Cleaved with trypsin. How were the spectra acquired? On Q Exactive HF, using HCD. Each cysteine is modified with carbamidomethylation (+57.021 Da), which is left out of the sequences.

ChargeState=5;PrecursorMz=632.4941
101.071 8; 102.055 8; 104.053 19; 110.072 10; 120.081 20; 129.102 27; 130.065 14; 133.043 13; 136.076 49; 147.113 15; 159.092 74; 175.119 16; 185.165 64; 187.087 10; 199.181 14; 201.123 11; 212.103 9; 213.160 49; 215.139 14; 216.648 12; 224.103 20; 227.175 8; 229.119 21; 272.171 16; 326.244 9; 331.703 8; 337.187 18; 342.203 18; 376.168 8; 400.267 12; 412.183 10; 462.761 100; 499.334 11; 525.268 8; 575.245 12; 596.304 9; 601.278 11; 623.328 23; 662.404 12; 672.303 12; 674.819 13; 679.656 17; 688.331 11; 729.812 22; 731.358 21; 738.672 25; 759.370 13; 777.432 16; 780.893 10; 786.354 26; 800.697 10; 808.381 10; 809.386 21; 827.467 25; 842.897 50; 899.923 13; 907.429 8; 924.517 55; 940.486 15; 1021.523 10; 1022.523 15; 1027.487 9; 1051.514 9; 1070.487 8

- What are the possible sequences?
  YPNAELAWCQEEHKNQGYYDYVKPR (confidence 99%)

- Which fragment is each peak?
  imm. Q at 101.071, imm. E at 102.055, imm. H at 110.072, imm. C(cam) at 133.043, imm. Y at 136.076, imm. W at 159.092, y1 at 175.119, y2 at 272.171, y5²⁺ at 331.703, y3 at 400.267, int. PNAE at 412.183, y4 at 499.334, int. PNAEL at 525.268, b5 at 575.245, int. PNAELA at 596.304, y5 at 662.404, b6 at 688.331, y17³⁺ at 738.672, b7 at 759.370, y6 at 777.432, y18³⁺ at 800.697, y7 at 940.486, y16²⁺ at 1027.487

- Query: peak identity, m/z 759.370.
  That's b7 at m/z 759.370, in other words the first 7 residues (YPNAELA), charge 1+.

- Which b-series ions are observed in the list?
  b5, b6 and b7.

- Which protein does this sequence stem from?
  2-oxoglutarate dehydrogenase complex component E1 (OGDH, Q02218), residues 948 to 972.

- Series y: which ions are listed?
  y1, y2, y3, y4, y5, y6, y7, y16, y17 and y18.